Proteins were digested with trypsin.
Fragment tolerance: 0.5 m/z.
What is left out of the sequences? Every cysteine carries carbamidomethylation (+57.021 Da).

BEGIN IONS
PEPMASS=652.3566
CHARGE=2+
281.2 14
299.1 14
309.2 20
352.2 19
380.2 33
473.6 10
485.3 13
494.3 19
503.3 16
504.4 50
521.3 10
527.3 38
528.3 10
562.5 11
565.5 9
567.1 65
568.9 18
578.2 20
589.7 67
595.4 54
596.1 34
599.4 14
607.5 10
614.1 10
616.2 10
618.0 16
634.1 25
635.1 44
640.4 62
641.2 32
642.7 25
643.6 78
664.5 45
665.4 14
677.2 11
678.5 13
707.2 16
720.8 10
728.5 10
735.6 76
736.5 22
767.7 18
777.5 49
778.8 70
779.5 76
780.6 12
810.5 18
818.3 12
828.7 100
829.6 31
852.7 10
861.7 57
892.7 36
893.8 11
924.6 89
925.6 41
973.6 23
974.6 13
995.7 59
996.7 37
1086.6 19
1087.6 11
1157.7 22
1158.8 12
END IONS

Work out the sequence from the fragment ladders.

Precursor (2+) at m/z 652.3566: neutral mass 1302.699 Da.

y ions, from the C-terminus, starting at water plus a proton (19.018):
y ion 494.3: +475.3 = a gap (residues unknown)
y ion 607.5: +113.2 = L/I
y ion 664.5: +57.0 = G
y ion 777.5: +113.0 = L/I
y ion 924.6: +147.1 = F
y ion 995.7: +71.1 = A
Interval from the last y ion to the full peptide (MH+): 308.0 = a gap (residues unknown)

From the N-terminus, the b series, with one proton (1.007) as its origin:
b ion 309.2: +308.2 = a gap (residues unknown)
b ion 380.2: +71.0 = A
b ion 527.3: +147.1 = F
b ion 640.4: +113.1 = L/I
b ion 810.5: +170.1 = a gap consistent with A + V, or G + L/I
b ion 973.6: +163.1 = Y
b ion 1086.6: +113.0 = L/I
b ion 1157.7: +71.1 = A
Delta (MH+ - H2O - last b): 128.0 = K/Q

That gives {308.2}AFLGLYLA(K/Q); these steps do not settle the rest. Each L may be isoleucine.

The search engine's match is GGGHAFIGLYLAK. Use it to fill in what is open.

308.2 Da is GGGH, whose residues add up to 308.123.
The peptide's calculated mass is 1302.708 Da.

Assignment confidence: firm, 99%
Ion assignments:
y4	494.3
y5	607.5
y6	664.5
y7	777.5
y8	924.6
y9	995.7
y10(2+)	567.1
y11(2+)	595.4
b4	309.2
b5	380.2
b6	527.3
b7	640.4
b9	810.5
b10	973.6
b11	1086.6
b12	1157.7
a4	281.2
a5	352.2
precursor-H2O(2+)	643.6
b6+i	528.3
y6+i	665.4
y8+i	925.6
b10+i	974.6
y9+i	996.7
b11+i	1087.6
b12+i	1158.8